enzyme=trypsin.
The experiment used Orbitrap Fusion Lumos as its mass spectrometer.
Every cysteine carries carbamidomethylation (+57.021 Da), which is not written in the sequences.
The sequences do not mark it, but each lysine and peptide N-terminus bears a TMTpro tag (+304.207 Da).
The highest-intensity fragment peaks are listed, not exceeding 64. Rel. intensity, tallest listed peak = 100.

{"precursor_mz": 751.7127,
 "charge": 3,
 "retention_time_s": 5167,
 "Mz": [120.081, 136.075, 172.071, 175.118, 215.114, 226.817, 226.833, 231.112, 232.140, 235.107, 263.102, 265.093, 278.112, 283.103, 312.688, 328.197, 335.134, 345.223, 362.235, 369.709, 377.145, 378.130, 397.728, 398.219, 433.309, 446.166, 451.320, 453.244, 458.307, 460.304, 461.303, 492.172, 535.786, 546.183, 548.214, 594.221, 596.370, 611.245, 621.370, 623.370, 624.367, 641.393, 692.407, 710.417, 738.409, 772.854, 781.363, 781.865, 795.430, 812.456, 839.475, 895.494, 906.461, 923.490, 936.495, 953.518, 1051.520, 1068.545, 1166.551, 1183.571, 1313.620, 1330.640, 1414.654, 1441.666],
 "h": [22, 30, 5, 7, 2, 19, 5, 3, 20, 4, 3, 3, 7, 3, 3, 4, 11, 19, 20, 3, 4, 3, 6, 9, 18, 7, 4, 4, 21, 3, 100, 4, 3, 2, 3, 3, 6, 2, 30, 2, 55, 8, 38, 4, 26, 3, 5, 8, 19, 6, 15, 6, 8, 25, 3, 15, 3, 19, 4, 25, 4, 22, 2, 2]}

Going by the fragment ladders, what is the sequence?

With a charge of 3+, the precursor at m/z 751.7127 amounts to 2252.116 Da as a neutral molecule.

y series, reading in from the C-terminus, initial value water plus a proton (19.018):
y1 175.118: +156.100 = R
y2 232.140: +57.022 = G
y3 345.223: +113.083 = L/I
y4 458.307: +113.084 = L/I
y5 621.370: +163.063 = Y
y6 692.407: +71.037 = A
y7 839.475: +147.068 = F
y8 953.518: +114.043 = N
y9 1068.545: +115.027 = D
y10 1183.571: +115.026 = D
y11 1330.640: +147.069 = F
From the last y ion to the intact peptide (MH+): 922.48 = residues not identified by this step

Stepping through the b ions from the N-terminus, beginning from a proton (1.007):
b1 362.235: +361.228 = G with the terminal +304.21
b2 461.303: +99.068 = V
b3 624.367: +163.064 = Y
b4 738.409: +114.042 = N
b5 795.430: +57.021 = G
b6 923.490: +128.060 = Q
b 1414.654: +491.164 = residues not identified by this step

The sequence assigned to this spectrum is GVYNGQFDDNFAYLLGR, and its computed mass is 2252.119 Da. The mass differences alone cannot distinguish L from I.

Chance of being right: 99%
Annotated peaks:
| m/z | ion |
|---|---|
| 120.081 | imm(F) |
| 136.075 | imm(Y) |
| 172.071 | NG internal |
| 175.118 | y1 |
| 215.114 | y2-NH3 |
| 232.140 | y2 |
| 235.107 | AY internal |
| 263.102 | FD internal |
| 278.112 | YN internal |
| 328.197 | y3-NH3 |
| 335.134 | YNG internal |
| 345.223 | y3 |
| 362.235 | b1 |
| 377.145 | DNF internal |
| 378.130 | FDD internal |
| 433.309 | a2 |
| 458.307 | y4 |
| 461.303 | b2 |
| 492.172 | FDDN internal |
| 596.370 | a3 |
| 621.370 | y5 |
| 624.367 | b3 |
| 692.407 | y6 |
| 710.417 | a4 |
| 738.409 | b4 |
| 795.430 | b5 |
| 839.475 | y7 |
| 895.494 | a6 |
| 906.461 | b6-NH3 |
| 923.490 | b6 |
| 936.495 | y8-NH3 |
| 953.518 | y8 |
| 1051.520 | y9-NH3 |
| 1068.545 | y9 |
| 1166.551 | y10-NH3 |
| 1183.571 | y10 |
| 1313.620 | y11-NH3 |
| 1330.640 | y11 |
| 1414.654 | b10 |
| 1441.666 | y12-NH3 |